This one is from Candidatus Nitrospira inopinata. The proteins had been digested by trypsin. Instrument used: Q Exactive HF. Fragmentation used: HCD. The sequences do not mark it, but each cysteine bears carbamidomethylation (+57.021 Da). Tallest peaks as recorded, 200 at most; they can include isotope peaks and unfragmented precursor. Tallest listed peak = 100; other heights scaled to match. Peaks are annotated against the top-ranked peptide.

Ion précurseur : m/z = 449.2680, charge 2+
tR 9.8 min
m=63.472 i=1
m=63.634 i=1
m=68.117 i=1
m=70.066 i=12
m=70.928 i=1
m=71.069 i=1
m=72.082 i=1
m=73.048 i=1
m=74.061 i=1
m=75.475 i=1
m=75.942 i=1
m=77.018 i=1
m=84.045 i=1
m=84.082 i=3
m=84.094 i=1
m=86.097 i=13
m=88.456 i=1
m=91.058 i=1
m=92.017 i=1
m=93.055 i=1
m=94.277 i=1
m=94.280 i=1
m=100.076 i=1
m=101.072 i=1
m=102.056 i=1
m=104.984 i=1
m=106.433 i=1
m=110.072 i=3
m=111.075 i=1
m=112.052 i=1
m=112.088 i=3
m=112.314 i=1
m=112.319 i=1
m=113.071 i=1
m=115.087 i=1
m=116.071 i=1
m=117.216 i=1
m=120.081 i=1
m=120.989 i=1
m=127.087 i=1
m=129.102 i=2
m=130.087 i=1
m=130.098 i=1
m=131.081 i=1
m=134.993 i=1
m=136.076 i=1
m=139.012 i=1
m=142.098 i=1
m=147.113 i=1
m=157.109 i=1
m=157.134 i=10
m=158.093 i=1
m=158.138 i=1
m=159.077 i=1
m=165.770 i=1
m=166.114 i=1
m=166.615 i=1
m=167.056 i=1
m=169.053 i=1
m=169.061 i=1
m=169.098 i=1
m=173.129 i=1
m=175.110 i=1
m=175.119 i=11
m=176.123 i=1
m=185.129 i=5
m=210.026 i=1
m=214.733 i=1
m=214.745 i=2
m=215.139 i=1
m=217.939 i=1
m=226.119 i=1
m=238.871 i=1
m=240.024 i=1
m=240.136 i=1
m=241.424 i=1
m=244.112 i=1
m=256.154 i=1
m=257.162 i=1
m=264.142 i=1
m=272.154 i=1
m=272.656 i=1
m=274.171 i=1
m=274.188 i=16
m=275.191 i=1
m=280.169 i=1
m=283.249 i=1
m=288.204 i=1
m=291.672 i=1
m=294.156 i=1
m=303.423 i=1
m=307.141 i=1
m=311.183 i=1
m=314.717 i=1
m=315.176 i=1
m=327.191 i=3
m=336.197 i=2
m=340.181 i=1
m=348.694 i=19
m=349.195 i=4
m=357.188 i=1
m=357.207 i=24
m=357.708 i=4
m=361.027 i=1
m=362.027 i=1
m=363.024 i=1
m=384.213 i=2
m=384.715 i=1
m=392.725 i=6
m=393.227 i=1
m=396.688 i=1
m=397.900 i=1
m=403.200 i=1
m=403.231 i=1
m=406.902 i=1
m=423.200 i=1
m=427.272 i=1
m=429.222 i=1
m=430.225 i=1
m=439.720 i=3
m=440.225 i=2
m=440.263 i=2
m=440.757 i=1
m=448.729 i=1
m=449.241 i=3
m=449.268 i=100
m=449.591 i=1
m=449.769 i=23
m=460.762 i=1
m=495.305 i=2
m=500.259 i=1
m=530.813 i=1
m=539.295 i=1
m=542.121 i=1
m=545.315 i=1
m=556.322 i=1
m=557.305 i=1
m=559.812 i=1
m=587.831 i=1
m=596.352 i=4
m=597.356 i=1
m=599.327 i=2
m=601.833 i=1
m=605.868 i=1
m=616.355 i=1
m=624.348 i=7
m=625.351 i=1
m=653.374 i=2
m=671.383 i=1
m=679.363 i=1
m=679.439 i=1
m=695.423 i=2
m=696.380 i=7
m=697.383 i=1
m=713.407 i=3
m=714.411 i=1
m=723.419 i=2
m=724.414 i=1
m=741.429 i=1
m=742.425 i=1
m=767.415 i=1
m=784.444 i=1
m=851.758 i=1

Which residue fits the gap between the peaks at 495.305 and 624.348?
A residue mass of 129.043, that of glutamate (E), matches the observed gap of 129.043.

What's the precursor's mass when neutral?
896.521 Da, the result of (m/z minus 1.00728) times 2.

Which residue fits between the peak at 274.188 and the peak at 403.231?
Gap 129.043: glutamate (E), residue mass 129.043.

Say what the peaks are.
175.12 (y1+), 274.19 (y2+), 403.23 (y3+), 280.17 (y4++), 616.36 (y5+), 713.41 (y6+), 357.21 (y6++), 784.44 (y7+), 392.73 (y7++), 185.13 (b2+), 495.31 (b5+), 624.35 (b6+), 723.42 (b7+), 157.11 (y1-H2O+), 158.09 (y1-NH3+), 257.16 (y2-NH3+), 599.33 (y5-NH3+), 696.38 (y6-NH3+), 348.69 (y6-NH3++), 767.42 (y7-NH3+), 384.21 (y7-NH3++), 157.13 (a2+), 596.35 (a6+), 695.42 (a7+), 440.26 (parent-H2O++), 440.76 (parent-NH3++), 449.27 (parent++), 169.10 (int(AP)), 226.12 (int(APG)), 311.18 (int(PGR)), 440.23 (int(PGRE)), 539.30 (int(PGREV)), 70.07 (Imm-P), 72.08 (Imm-V), 84.05 (Imm-E-H2O), 86.10 (Imm-L/I), 102.06 (Imm-E), 112.09 (Imm-R-NH3), 71.07 (Imm-P isotope), 158.14 (a2+ isotope), 176.12 (y1+ isotope), 275.19 (y2+ isotope), 349.20 (y6-NH3++ isotope), 357.71 (y6++ isotope), 384.72 (y7-NH3++ isotope), 393.23 (y7++ isotope), 449.77 (parent++ isotope), 597.36 (a6+ isotope), 625.35 (b6+ isotope), 697.38 (y6-NH3+ isotope), 714.41 (y6+ isotope)

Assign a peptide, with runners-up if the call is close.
{"LAPGREVR": "99%"}

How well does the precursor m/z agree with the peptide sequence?
Calculation gives m/z 449.2669, hence an error of +2.5 ppm.